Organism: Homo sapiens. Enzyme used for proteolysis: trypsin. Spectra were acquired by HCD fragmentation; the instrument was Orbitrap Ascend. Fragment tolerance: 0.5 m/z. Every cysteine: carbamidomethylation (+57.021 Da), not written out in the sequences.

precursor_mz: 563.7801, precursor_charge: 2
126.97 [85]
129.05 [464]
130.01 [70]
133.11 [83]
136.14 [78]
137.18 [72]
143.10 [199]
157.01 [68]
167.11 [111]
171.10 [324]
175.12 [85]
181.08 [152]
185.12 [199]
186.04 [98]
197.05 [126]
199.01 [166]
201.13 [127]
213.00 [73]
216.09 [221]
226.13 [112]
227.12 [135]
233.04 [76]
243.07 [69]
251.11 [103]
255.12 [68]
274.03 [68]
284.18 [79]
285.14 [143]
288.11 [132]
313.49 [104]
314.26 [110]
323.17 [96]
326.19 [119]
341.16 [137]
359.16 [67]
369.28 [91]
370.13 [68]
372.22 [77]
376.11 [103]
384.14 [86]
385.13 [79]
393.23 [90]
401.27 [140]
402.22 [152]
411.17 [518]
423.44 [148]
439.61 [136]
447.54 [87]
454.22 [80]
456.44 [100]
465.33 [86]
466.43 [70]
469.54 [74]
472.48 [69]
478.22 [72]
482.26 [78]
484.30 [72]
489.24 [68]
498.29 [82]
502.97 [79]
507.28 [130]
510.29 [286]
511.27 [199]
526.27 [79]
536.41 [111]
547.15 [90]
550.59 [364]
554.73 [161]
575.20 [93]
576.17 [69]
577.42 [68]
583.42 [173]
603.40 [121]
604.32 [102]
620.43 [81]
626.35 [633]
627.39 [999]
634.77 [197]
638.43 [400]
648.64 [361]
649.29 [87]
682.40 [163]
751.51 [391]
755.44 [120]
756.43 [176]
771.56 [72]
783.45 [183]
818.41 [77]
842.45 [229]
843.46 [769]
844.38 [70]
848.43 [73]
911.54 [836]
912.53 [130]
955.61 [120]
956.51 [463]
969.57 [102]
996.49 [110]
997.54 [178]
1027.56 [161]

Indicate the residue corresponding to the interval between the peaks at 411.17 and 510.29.
The gap comes to 99.12. The residue that fits is valine (V), residue mass 99.07.

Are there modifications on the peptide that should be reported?
Yes, it carries a heavy SILAC label on R9.

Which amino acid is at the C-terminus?
Arginine [R].

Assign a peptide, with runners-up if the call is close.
{"SQCLQVPER(+10.01)": 0.99}

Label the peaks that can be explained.
y1-H2O = 167.11, y1 = 185.12, b2-NH3 = 199.01, b2 = 216.09, y2 = 314.26, b3-NH3 = 359.16, b3 = 376.11, y3-H2O = 393.23, y3 = 411.17, y7^2 = 456.44, b4 = 489.24, y4 = 510.29, p-H2O^2 = 554.73, y5 = 638.43, y6 = 751.51, y7 = 911.54, y7 isotope = 912.53

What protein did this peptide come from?
Programmed cell death protein 2-like (PDCD2L, Q9BRP1), residues 98 to 106.